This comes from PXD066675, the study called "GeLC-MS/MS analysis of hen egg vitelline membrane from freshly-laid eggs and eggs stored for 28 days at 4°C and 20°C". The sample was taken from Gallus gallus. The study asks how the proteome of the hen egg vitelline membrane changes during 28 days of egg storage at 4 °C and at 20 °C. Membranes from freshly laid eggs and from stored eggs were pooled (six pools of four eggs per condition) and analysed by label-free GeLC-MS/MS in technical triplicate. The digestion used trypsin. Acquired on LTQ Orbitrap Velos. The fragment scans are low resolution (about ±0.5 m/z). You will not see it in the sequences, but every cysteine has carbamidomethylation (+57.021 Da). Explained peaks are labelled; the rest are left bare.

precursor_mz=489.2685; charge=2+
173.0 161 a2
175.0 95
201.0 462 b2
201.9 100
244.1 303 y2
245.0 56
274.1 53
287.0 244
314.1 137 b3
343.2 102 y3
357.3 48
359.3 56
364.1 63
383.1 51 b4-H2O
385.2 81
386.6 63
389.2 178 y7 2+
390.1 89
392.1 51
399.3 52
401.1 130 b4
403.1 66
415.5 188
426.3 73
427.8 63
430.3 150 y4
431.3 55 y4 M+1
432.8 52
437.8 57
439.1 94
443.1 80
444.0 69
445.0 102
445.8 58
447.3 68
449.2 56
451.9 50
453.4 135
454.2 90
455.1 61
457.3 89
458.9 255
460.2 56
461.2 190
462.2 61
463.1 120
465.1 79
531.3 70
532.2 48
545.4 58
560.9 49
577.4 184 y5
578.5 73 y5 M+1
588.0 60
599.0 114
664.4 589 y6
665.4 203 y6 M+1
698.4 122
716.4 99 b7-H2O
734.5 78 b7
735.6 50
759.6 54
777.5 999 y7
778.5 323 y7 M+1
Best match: AELSFSVPK (99%)
PTMs: none; Precursor mass error: -0.5 ppm; Matched intensity: 52%; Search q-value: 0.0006; Protein match: Alpha-2-macroglobulin like 1 (A2ML1, A0A8V0ZQ48); Species: Gallus gallus; Precursor neutral mass: 976.522 Da; Order not shown by the fragments: A1-E2, P8-K9